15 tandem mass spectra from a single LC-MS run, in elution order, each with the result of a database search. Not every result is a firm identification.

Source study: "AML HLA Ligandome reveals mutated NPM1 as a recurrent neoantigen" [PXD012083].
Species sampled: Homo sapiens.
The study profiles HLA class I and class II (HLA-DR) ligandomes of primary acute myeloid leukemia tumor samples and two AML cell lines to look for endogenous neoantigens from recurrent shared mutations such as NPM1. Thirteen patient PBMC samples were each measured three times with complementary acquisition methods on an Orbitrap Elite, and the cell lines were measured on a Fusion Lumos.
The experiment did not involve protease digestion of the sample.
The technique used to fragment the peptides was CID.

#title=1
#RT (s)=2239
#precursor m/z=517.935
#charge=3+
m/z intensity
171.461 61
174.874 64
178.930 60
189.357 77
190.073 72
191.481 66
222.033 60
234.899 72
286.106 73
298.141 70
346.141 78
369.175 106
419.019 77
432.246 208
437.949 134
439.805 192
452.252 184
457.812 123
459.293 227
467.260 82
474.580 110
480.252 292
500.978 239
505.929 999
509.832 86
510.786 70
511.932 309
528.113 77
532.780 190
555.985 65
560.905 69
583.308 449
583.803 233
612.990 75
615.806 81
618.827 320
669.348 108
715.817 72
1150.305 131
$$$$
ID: (ac)-ATTATMATSGSARKR
Confidence: 0.90
Annotated peaks: 583.308: y11 2+ | 618.827: y12 2+ | 511.932: parent-H2O 3+ | 480.252: y14 3+ | 532.780: y10 2+ | 669.348: y13 2+ | 369.175: b4-H2O | 467.260: y9 2+ | 298.141: b3-H2O

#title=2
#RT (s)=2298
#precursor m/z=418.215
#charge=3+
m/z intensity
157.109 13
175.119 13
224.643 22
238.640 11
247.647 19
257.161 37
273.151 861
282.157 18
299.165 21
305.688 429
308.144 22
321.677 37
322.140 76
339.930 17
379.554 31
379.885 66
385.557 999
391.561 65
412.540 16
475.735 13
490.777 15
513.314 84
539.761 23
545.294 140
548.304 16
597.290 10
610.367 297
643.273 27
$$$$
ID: PGEGGTGSPGPALR
Confidence: 0.60
Annotated peaks: 305.688: y6 2+ | 610.367: y6 | 513.314: y5 | 257.161: y5 2+ | 643.273: b8 | 412.540: parent-NH3 3+ | 175.119: y1 | 157.109: y1-H2O

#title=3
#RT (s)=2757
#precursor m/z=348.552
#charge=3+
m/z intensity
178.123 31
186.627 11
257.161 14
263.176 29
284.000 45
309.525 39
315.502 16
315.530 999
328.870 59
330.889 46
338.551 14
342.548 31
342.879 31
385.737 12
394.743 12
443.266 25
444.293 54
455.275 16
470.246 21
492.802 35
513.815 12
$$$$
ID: RRSSIGLRV
Confidence: 0.90
Annotated peaks: 444.293: y4 | 342.879: parent-NH3 3+ | 342.548: parent-H2O 3+ | 470.246: b4-NH3 | 455.275: b8-NH3 2+ | 257.161: y2-NH3 | 385.737: b7 2+

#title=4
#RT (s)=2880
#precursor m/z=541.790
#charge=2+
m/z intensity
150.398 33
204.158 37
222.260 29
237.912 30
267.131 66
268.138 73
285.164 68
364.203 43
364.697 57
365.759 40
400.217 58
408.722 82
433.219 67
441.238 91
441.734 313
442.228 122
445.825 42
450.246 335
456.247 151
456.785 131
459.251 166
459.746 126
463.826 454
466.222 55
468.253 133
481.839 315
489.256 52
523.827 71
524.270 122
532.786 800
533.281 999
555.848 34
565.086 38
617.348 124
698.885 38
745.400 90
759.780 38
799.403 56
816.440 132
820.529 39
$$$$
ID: QRFGKQATF
Confidence: 0.99
Annotated peaks: 533.281: parent-NH3 2+ | 532.786: parent-H2O 2+ | 450.246: b8-H2O 2+ | 459.251: b8 2+ | 816.440: b7 | 617.348: b5 | 745.400: b6 | 408.722: b7 2+ | 268.138: b2-NH3 | 285.164: b2 | 267.131: y2 | 400.217: b7-NH3 2+ | 364.697: b6-NH3 2+ | 799.403: b7-NH3 | 466.222: y4 | 489.256: b4 | 364.203: b6-H2O 2+

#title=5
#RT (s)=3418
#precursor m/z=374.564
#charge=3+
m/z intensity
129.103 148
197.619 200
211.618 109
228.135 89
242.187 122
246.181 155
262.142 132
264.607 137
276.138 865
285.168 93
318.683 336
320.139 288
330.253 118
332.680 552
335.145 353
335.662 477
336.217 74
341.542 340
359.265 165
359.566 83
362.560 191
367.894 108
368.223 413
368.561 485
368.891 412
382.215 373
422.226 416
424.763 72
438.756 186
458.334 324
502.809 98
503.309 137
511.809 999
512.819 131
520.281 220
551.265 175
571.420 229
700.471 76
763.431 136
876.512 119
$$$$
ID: RQHEIVLKV
Confidence: 0.99
Annotated peaks: 276.138: b4 2+ | 332.680: b5 2+ | 368.561: parent-H2O 3+ | 422.226: b3 | 368.891: parent-NH3 3+ | 382.215: b6 2+ | 458.334: y4 | 571.420: y5 | 438.756: b7 2+ | 551.265: b4 | 359.265: y3 | 246.181: y2 | 763.431: b6 | 242.187: int. LK | 876.512: b7 | 211.618: b3 2+ | 502.809: b8 2+ | 285.168: b2 | 700.471: y6

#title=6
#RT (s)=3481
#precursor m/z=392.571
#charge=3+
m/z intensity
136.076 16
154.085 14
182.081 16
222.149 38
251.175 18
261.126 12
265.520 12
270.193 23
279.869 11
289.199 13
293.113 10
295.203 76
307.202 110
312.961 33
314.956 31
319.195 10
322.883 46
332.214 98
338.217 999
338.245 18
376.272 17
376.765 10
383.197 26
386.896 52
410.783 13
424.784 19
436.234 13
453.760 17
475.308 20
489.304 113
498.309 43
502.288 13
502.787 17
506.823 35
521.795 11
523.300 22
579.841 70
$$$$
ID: IRLRVRAEY
Confidence: 0.85
Annotated peaks: 489.304: b8-NH3 2+ | 386.896: parent-NH3 3+ | 270.193: b2 | 523.300: y8-NH3 2+ | 424.784: b7-NH3 2+ | 453.760: y7 2+ | 182.081: y1 | 136.076: Imm-Y | 261.126: y4-NH3 2+ | 293.113: y2-H2O

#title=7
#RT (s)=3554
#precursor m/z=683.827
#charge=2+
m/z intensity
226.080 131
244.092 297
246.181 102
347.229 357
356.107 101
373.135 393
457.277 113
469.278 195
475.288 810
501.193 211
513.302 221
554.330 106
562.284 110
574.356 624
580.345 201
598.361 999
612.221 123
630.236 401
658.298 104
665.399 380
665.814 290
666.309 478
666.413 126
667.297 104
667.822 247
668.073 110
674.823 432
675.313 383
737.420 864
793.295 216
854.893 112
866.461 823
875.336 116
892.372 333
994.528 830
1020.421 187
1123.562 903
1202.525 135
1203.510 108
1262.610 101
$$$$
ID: NEEQEYVQTVK
Confidence: 0.99
Annotated peaks: 1123.562: y9 | 737.420: y6 | 994.528: y8 | 866.461: y7 | 475.288: y4 | 574.356: y5 | 674.823: parent-H2O 2+ | 630.236: b5 | 373.135: b3 | 675.313: parent-NH3 2+ | 347.229: y3 | 892.372: b7 | 244.092: b2 | 793.295: b6 | 501.193: b4 | 1020.421: b8 | 1202.525: b10-H2O | 226.080: b2-H2O | 612.221: b5-H2O | 875.336: b7-NH3 | 457.277: y4-H2O | 562.284: y9 2+ | 1203.510: b10-NH3 | 246.181: y2 | 356.107: b3-NH3

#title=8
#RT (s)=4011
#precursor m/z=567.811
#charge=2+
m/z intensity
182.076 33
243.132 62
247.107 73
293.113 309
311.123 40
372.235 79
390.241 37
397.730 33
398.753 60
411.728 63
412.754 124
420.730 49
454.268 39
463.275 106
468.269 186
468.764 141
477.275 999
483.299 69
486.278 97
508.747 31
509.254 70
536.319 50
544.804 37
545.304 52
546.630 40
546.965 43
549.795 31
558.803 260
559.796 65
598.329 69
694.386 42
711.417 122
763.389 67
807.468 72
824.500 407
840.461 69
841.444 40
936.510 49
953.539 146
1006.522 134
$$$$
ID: KSRPELLEY
Confidence: 0.99
Annotated peaks: 477.275: b8 2+ | 824.500: b7 | 293.113: y2-H2O | 558.803: parent-H2O 2+ | 468.269: b8-H2O 2+ | 953.539: b8 | 468.764: b8-NH3 2+ | 1006.522: y8 | 412.754: b7 2+ | 711.417: b6 | 372.235: b3 | 807.468: b7-NH3 | 598.329: b5 | 763.389: y6 | 243.132: int. EL | 936.510: b8-NH3 | 694.386: b6-NH3 | 311.123: y2

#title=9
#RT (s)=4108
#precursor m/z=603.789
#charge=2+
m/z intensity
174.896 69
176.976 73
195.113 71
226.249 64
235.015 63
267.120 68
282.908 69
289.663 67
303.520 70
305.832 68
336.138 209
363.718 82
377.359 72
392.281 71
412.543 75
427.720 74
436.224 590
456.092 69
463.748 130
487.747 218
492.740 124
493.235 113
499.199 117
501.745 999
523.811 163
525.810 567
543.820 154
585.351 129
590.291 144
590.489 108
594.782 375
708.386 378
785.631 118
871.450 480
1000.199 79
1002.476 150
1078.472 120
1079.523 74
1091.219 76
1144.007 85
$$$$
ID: KTQGGHVYMW
Confidence: 0.90
Annotated peaks: 501.745: b9 2+ | 436.224: b8 2+ | 871.450: b8 | 708.386: b7 | 594.782: parent-H2O 2+ | 336.138: y2 | 1002.476: b9 | 492.740: b9-H2O 2+ | 1078.472: y9 | 499.199: y3 | 493.235: b9-NH3 2+

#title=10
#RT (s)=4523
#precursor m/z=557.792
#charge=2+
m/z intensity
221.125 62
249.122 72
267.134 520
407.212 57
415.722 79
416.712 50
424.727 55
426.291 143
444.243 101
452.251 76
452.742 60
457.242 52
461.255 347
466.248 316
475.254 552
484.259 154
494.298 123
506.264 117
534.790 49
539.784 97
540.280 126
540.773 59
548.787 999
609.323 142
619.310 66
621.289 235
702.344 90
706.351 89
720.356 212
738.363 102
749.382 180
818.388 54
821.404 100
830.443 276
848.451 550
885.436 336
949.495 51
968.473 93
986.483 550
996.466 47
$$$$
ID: KTFEDKVTF
Confidence: 0.99
Annotated peaks: 548.787: parent-H2O 2+ | 475.254: b8 2+ | 848.451: b7 | 986.483: y8 | 267.134: y2 | 885.436: y7 | 466.248: b8-H2O 2+ | 830.443: b7-H2O | 621.289: b5 | 720.356: y6-H2O | 749.382: b6 | 609.323: y5 | 494.298: y4 | 506.264: b4 | 738.363: y6 | 444.243: int. DKVT | 968.473: y8-H2O | 415.722: b7-H2O 2+ | 249.122: y2-H2O | 424.727: b7 2+ | 949.495: b8

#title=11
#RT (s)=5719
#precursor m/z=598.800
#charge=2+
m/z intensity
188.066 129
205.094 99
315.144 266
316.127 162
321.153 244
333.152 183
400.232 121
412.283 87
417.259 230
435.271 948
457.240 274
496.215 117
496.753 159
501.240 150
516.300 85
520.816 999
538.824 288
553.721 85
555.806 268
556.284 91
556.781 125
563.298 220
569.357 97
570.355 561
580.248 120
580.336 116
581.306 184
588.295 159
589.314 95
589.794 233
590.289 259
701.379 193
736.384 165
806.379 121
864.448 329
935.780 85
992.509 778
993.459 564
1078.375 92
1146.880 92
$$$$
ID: VSSKGELYQW
Confidence: 0.90
Annotated peaks: 992.509: b9 | 993.459: y8-NH3 | 864.448: b8 | 315.144: y2-H2O | 590.289: parent-NH3 2+ | 589.794: parent-H2O 2+ | 701.379: b7 | 333.152: y2 | 316.127: y2-NH3 | 496.753: b9 2+ | 588.295: b6 | 496.215: y3 | 205.094: y1

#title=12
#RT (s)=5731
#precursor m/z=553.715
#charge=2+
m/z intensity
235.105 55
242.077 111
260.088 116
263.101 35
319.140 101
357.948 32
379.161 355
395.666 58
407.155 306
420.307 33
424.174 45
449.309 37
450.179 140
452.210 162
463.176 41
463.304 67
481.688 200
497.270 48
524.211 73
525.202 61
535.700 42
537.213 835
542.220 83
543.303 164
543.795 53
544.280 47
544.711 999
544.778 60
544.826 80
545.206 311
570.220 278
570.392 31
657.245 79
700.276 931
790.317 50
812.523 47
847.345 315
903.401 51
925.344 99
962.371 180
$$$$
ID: GSDFYSMHY
Confidence: 0.99
Annotated peaks: 544.711: parent-H2O 2+ | 700.276: y5 | 537.213: y4 | 379.161: a4 | 847.345: y6 | 545.206: parent-NH3 2+ | 407.155: b4 | 570.220: b5 | 481.688: y7 2+ | 962.371: y7 | 450.179: y3 | 260.088: b3 | 242.077: b3-H2O | 319.140: y2 | 925.344: b8 | 542.220: a5 | 657.245: b6 | 525.202: y8 2+ | 424.174: y6 2+ | 463.176: b8 2+ | 263.101: int. DF

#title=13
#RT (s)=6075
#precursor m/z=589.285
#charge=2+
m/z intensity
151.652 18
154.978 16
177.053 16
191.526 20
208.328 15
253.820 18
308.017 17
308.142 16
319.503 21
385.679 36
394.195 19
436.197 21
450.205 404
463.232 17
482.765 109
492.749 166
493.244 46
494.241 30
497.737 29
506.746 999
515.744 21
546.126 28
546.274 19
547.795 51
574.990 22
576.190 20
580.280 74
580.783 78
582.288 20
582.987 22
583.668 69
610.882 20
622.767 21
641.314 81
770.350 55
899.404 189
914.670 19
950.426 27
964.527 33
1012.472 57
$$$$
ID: ARHEFEELF
Confidence: 0.99
Annotated peaks: 506.746: b8 2+ | 450.205: b7 2+ | 899.404: b7 | 641.314: b5 | 580.783: parent-NH3 2+ | 580.280: parent-H2O 2+ | 1012.472: b8 | 770.350: b6 | 385.679: b6 2+ | 494.241: b4 | 497.737: b8-H2O 2+ | 950.426: y7

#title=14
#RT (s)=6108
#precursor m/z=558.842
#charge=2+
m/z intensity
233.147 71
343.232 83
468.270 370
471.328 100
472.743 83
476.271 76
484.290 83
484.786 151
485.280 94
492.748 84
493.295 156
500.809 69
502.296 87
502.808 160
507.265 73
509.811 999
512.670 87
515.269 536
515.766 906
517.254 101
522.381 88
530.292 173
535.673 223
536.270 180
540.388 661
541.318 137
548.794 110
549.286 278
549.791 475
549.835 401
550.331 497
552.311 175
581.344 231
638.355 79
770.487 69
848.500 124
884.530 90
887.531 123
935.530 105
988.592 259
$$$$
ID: KTIKLWNTL
Confidence: 0.99
Annotated peaks: 550.331: parent-NH3 2+ | 549.835: parent-H2O 2+ | 988.592: y8 | 493.295: b8 2+ | 484.786: b8-NH3 2+ | 887.531: y7 | 471.328: b4 | 884.530: b7 | 484.290: b8-H2O 2+ | 343.232: b3 | 233.147: y2 | 770.487: b6

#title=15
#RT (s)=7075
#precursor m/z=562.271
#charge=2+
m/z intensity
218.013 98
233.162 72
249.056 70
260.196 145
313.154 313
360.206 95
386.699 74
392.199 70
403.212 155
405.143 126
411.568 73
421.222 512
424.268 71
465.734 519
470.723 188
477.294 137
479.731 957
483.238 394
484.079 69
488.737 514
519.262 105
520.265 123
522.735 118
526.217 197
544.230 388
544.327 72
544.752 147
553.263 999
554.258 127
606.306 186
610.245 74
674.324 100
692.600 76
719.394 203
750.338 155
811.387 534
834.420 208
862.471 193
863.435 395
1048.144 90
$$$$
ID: GTMDIRHFF
Confidence: 0.99
Annotated peaks: 553.263: parent-H2O 2+ | 479.731: b8 2+ | 811.387: b7 | 483.238: y7 2+ | 313.154: y2 | 834.420: y6 | 719.394: y5 | 470.723: b8-H2O 2+ | 606.306: y4 | 405.143: b4 | 674.324: b6 | 360.206: y5 2+